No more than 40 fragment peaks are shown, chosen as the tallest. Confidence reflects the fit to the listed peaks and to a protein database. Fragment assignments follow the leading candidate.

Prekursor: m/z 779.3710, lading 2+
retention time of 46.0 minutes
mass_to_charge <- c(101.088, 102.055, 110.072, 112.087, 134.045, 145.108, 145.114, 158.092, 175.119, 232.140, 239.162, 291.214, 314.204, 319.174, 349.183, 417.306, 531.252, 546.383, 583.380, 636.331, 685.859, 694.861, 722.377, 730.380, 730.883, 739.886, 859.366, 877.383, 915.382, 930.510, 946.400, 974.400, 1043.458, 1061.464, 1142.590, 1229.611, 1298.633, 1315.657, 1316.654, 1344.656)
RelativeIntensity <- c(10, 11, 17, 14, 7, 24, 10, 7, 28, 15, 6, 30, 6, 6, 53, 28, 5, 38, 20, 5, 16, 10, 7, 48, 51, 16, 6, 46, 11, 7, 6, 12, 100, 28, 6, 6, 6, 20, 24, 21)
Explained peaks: y(1) (175.119); y(3) (349.183); y(8) (877.383); b(1) (417.306); y(1)-NH3 (158.092); y(8)-H2O (859.366); y(9)-H3PO4 (946.400); y(10)-H3PO4 (1043.458); b(3)-H3PO4 (583.380); precursor-H3PO4^2 (730.380); imm R-NH3 (112.087); cleaved tag (145.108); precursor-H3PO4^2 M+1 (730.883)
First choice: (itraq4)-K(itraq4)PS(ph)PGMQDSSR, 99%
Molecular formula: C55[13C]6H105N18[15N]2O23PS | Precursor mass error: +0.8 ppm | Matched intensity: 55% | Bond coverage: 4 of 10 | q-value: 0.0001 | Protein match: USP6 N-terminal-like protein (Usp6nl, Q80XC3) | Residues: 450-460 | Organism: Mus musculus | Order not shown by the fragments: P2-S3, P4-D8

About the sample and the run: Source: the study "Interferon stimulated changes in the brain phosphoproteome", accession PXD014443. The analysed material came from Mus musculus. Experimental condition: material: primary astrocytes; extract: singly phosphorylated peptides; fraction: 2. Proteolysis was carried out with trypsin. Which instrument? Q Exactive.